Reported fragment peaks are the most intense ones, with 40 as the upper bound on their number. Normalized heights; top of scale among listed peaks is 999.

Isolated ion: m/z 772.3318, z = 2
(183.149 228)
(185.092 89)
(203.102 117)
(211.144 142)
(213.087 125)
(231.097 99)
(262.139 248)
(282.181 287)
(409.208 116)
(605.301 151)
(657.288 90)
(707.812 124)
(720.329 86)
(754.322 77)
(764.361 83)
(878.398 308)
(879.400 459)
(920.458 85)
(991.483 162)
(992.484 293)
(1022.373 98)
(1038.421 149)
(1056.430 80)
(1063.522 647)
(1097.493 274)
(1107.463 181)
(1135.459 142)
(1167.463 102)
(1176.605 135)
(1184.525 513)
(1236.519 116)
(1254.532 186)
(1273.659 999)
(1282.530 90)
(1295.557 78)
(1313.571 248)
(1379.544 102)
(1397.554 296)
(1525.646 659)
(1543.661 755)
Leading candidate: ETESGFEYGLFDK with a sodium ion in place of a proton (+21.982 Da) (unlocalised) 90%
Organism: Saccharomyces cerevisiae
Neutral mass: 1542.649 Da
Fragment ions:
203.102: a2
213.087: b2-18
231.097: b2
262.139: y2
409.208: y3
657.288: y11^2
707.812: y12^2
1022.373: b9
1097.493: y9
1107.463: a10
1135.459: b10
1184.525: y10
1254.532: a11
1282.530: b11
1295.557: y11-18
1313.571: y11
1379.544: b12-18
1397.554: b12
1543.661: prec

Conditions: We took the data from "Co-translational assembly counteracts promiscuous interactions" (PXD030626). Species of origin: Saccharomyces cerevisiae. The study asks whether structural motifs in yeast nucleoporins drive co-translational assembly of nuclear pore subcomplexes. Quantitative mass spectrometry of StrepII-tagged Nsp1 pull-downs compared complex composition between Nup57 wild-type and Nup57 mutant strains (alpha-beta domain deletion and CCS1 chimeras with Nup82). Sample details: material: affinity pull-down eluate. The proteins had been digested by trypsin. Acquired on Orbitrap Fusion Lumos. These are deconvoluted peaks, so an ion of higher charge, the precursor included, can appear at its 1+ m/z.